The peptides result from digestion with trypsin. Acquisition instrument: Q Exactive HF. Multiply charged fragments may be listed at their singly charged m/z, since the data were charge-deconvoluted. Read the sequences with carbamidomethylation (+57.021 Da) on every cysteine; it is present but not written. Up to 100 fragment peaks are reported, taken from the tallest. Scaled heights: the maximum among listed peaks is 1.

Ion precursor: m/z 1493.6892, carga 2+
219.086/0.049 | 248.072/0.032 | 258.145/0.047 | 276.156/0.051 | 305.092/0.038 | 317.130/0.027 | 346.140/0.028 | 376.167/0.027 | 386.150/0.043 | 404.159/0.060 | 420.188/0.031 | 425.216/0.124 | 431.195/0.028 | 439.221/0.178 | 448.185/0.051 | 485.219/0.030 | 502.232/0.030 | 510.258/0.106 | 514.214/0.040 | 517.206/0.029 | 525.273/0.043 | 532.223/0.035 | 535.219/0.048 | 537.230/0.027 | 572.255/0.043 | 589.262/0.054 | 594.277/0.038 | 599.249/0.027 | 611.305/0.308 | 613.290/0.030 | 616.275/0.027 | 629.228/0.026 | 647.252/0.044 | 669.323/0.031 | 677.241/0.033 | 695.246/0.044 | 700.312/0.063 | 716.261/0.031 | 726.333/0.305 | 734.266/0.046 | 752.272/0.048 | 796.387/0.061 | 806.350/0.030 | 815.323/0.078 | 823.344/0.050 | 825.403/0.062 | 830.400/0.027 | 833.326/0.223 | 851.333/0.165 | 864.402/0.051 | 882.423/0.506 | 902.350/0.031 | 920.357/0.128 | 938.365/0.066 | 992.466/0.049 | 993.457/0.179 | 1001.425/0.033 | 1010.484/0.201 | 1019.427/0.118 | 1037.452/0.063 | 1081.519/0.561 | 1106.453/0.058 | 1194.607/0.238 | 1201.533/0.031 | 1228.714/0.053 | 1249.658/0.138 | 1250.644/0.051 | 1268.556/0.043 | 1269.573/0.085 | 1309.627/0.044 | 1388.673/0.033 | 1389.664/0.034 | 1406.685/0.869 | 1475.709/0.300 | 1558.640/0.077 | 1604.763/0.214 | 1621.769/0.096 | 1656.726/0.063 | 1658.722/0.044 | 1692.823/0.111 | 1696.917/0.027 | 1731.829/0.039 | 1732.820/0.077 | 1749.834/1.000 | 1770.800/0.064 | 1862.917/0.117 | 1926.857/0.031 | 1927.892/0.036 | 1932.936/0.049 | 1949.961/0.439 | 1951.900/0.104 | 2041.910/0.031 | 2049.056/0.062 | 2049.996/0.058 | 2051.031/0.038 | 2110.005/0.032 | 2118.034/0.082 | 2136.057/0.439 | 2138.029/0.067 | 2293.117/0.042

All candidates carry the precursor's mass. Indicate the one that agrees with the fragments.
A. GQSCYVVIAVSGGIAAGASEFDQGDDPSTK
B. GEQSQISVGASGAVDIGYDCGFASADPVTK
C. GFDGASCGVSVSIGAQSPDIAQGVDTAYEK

GFDGASCGVSVSIGAQSPDIAQGVDTAYEK, candidate C. Looking at matched b and y ions, we get 0 for A, 0 for B and 24 for C.

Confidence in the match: secure
Peak labels: 276.16 [y_2], 439.22 [y_3], 510.26 [y_4], 611.31 [y_5], 726.33 [y_6], 825.40 [y_7], 882.42 [y_8], 1010.48 [y_9], 1081.52 [y_10], 1194.61 [y_11], 1309.63 [y_12], 1406.69 [y_13], 1621.77 [y_15], 1692.82 [y_16], 1749.83 [y_17], 1862.92 [y_18], 1949.96 [y_19], 2136.06 [y_21], 448.19 [b_5], 535.22 [b_6], 695.25 [b_7], 752.27 [b_8], 851.33 [b_9], 938.37 [b_10], 258.15 [y_2-H2O], 594.28 [y_5-NH3], 992.47 [y_9-H2O], 993.46 [y_9-NH3], 1388.67 [y_13-H2O], 1389.66 [y_13-NH3], 1475.71 [y_14-H2O], 1604.76 [y_15-NH3], 1731.83 [y_17-H2O], 1732.82 [y_17-NH3], 1932.94 [y_19-NH3], 2118.03 [y_21-H2O], 517.21 [b_6-H2O], 677.24 [b_7-H2O], 734.27 [b_8-H2O], 833.33 [b_9-H2O], 920.36 [b_10-H2O], 1019.43 [b_11-H2O], 1106.45 [b_12-H2O], 420.19 [a_5], 823.34 [a_9], 248.07 [int(SC)], 305.09 [int(SCG)], 317.13 [int(CGV)], 404.16 [int(SCGV)]